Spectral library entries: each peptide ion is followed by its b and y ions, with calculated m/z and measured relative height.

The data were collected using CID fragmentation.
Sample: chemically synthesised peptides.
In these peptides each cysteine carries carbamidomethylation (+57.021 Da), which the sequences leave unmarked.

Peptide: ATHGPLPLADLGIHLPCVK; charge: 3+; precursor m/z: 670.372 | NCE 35
310.151(85) (b3)
337.685(21) (b7^2)
367.172(149) (b4)
377.207(170) (y6^2)
394.227(21) (b8^2)
406.212(43) (y3)
429.745(21) (b9^2)
433.749(64) (y7^2)
462.260(64) (y8^2)
464.225(21) (b5)
487.259(64) (b10^2)
503.265(404) (y4)
518.802(489) (y9^2)
572.311(149) (b12^2)
577.309(106) (b6)
611.834(85) (y11^2)
616.349(192) (y5)
628.854(85) (b13^2)
697.383(192) (b14^2)
716.903(255) (y13^2)
753.408(404) (y6)
773.445(43) (y14^2)
787.446(21) (b8)
802.451(43) (b16^2)
821.971(936) (y15^2)
850.482(1000) (y16^2)
858.483(43) (b9)
866.492(85) (y7)
882.467(64) (b17^2)
919.011(106) (y17^2)
923.513(170) (y8)
932.001(170) (b18^2)
973.510(255) (b10)
1036.597(43) (y9)
1086.594(21) (b11)
1143.616(64) (b12)
1256.700(43) (b13)

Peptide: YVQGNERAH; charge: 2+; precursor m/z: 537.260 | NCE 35
156.077(62) (y1)
227.114(31) (y2)
256.632(16) (y4^2)
263.139(219) (b2)
383.215(141) (y3)
391.198(172) (b3)
406.194(797) (y7^2)
448.219(47) (b4)
455.728(297) (y8^2)
459.725(16) (b8^2)
512.258(109) (y4)
626.300(141) (y5)
683.322(1000) (y6)
691.305(47) (b6)
811.381(844) (y7)
847.406(78) (b7)
918.443(391) (b8)

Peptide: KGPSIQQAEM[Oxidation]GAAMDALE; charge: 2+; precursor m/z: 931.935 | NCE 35
370.208(10) (b4)
447.209(60) (y4)
483.293(110) (b5)
543.766(50) (b10^2)
572.277(30) (b11^2)
578.249(50) (y5)
607.795(20) (b12^2)
611.351(130) (b6)
643.314(90) (b13^2)
649.286(80) (y6)
708.834(100) (b14^2)
720.323(40) (y7)
739.410(150) (b7)
766.348(440) (b15^2)
777.345(120) (y8)
801.866(1000) (b16^2)
810.447(220) (b8)
858.408(730) (b17^2)
924.380(20) (y9)
939.489(110) (b9)
1053.423(110) (y10)
1086.525(160) (b10)
1124.460(70) (y11)
1143.546(40) (b11)
1214.583(250) (b12)
1252.518(50) (y12)
1285.620(200) (b13)
1380.577(70) (y13)
1416.661(190) (b14)
1531.688(40) (b15)
1602.725(30) (b16)

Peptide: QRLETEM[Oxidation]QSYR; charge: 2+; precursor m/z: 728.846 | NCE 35
527.294(500) (b4)
700.308(1000) (y5)
757.384(1000) (b6)
930.399(1000) (y7)

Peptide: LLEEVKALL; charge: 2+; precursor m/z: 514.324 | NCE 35
227.175(318) (b2)
245.186(182) (y2)
356.218(91) (b3)
356.716(227) (b6^2)
392.234(773) (b7^2)
401.239(318) (y7^2)
444.318(136) (y4)
448.776(1000) (b8^2)
457.781(227) (y8^2)
485.261(91) (b4)
543.386(136) (y5)
584.329(136) (b5)
672.429(136) (y6)
783.461(227) (b7)
801.472(727) (y7)
896.545(636) (b8)

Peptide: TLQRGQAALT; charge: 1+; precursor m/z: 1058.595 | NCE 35
343.198(10) (b3)
499.299(240) (b4)
556.320(60) (b5)
560.304(10) (y6)
684.379(90) (b6)
716.405(70) (y7)
755.416(70) (b7)
826.453(260) (b8)
844.464(90) (y8)
939.537(1000) (b9)
957.548(710) (y9)

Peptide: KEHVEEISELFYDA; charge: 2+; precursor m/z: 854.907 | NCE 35
368.145(80) (y3)
395.204(20) (b3)
494.272(60) (b4)
515.214(90) (y4)
541.262(40) (b9^2)
597.804(130) (b10^2)
623.315(80) (b5)
628.298(50) (y5)
671.338(580) (b11^2)
726.338(10) (y12^2)
752.357(650) (b6)
757.340(30) (y6)
790.859(10) (y13^2)
810.383(1000) (b13^2)
844.372(40) (y7)
865.441(260) (b7)
952.473(70) (b8)
957.456(40) (y8)
1081.516(190) (b9)
1086.499(30) (y9)
1194.600(420) (b10)
1215.542(30) (y10)
1341.668(350) (b11)
1451.669(20) (y12)
1504.732(20) (b12)

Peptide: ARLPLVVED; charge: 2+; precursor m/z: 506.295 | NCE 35
228.146(40) (b2)
263.087(170) (y2)
341.230(80) (b3)
362.156(220) (y3)
375.255(120) (b7^2)
439.777(1000) (b8^2)
461.224(60) (y4)
470.777(20) (y8^2)
551.366(70) (b5)
650.435(400) (b6)
671.361(20) (y6)
749.503(560) (b7)
784.445(100) (y7)
878.546(40) (b8)

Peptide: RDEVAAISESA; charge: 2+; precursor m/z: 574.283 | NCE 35
177.087(60) (y2)
286.145(10) (b5^2)
306.130(20) (y3)
378.206(80) (b7^2)
393.162(460) (y4)
401.178(20) (b3)
421.722(20) (b8^2)
486.243(70) (b9^2)
500.246(80) (b4)
506.246(150) (y5)
529.759(450) (b10^2)
642.321(150) (b6)
648.320(50) (y7)
747.388(10) (y8)
755.405(1000) (b7)
842.437(70) (b8)
971.479(170) (b9)

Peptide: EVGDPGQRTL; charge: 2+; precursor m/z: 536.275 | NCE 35
229.118(40) (b2)
233.150(50) (y2)
336.195(680) (y6^2)
389.251(160) (y3)
393.709(30) (y7^2)
401.167(210) (b4)
420.204(20) (b8^2)
422.220(150) (y8^2)
470.728(80) (b9^2)
517.309(60) (y4)
574.331(50) (y5)
671.383(1000) (y6)
683.299(20) (b7)
786.410(30) (y7)
839.401(20) (b8)
843.432(210) (y8)

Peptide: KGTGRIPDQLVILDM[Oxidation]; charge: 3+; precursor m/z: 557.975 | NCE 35
166.053(40) (y1)
281.080(200) (y2)
394.164(150) (y3)
413.233(10) (b8^2)
507.248(80) (y4)
533.804(40) (b10^2)
583.338(210) (b11^2)
639.880(580) (b12^2)
696.422(650) (b13^2)
719.401(30) (y6)
753.936(1000) (b14^2)
772.411(10) (y14^2)